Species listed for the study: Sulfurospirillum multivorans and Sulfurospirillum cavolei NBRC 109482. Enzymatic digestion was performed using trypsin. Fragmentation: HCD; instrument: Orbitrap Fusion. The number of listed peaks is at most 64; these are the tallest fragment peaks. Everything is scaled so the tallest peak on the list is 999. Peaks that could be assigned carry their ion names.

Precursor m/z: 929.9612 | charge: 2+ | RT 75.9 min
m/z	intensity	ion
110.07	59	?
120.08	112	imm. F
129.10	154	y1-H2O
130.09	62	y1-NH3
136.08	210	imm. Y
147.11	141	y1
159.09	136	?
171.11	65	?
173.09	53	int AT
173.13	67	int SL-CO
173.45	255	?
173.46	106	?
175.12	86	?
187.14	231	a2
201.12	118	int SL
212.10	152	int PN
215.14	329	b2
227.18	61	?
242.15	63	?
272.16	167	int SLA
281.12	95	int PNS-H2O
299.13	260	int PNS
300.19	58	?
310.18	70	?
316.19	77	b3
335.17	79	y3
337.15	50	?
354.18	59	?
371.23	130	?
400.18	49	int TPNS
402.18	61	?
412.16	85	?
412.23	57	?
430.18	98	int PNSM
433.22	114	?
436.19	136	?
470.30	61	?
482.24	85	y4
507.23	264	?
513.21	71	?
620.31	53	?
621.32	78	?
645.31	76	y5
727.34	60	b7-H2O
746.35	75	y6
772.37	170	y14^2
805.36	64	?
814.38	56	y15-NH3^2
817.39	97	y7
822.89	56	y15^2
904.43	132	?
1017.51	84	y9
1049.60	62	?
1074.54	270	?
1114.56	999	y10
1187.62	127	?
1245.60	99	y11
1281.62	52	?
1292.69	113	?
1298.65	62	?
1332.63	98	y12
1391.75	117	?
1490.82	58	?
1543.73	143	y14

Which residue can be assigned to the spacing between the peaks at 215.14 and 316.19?
Difference 101.05, in line with threonine (T) (residue mass 101.05).

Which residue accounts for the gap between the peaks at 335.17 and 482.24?
It works out to 147.07, which fits phenylalanine (F) (residue mass 147.07).

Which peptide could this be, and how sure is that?
1. TLTPNSMPSLATYFGMK (near certain)

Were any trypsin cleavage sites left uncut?
It has none.

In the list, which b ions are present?
b2 and b3.